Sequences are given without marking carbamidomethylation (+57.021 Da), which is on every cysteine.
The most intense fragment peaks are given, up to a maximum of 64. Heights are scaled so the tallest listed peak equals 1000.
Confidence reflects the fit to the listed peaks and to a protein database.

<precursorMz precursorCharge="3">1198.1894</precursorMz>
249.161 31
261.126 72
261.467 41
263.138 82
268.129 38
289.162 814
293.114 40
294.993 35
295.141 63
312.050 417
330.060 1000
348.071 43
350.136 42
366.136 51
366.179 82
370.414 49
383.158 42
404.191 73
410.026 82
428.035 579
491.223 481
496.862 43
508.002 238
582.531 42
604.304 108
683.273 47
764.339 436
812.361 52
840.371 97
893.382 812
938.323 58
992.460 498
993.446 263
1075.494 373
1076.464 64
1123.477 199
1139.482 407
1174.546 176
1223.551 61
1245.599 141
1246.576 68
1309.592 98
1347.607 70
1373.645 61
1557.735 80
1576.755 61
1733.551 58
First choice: GVGGDEDANMETIIYEGYGPGGTAVM[Oxidation]VECLSDNR (good)
Formula: C148H230N40O58S3 | Error: +0.7 ppm | Share of listed intensity explained: 51% | Bonds covered: 9 of 33 | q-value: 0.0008 | Order not shown by the fragments: G1-T23, A24-V25, N33-R34
Fragment annotation: 289.16 y2, 404.19 y3, 491.22 y4, 604.30 y5, 764.34 y6, 893.38 y7, 992.46 y8, 1139.48 y9, 1309.59 y11, 1075.49 y9-CH4SO, 1245.60 y11-CH4SO, 1557.74 y15-CH4SO, 683.27 b8-H2O, 293.11 internal-YE, 350.14 internal-YEG

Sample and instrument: Digestion protease: trypsin.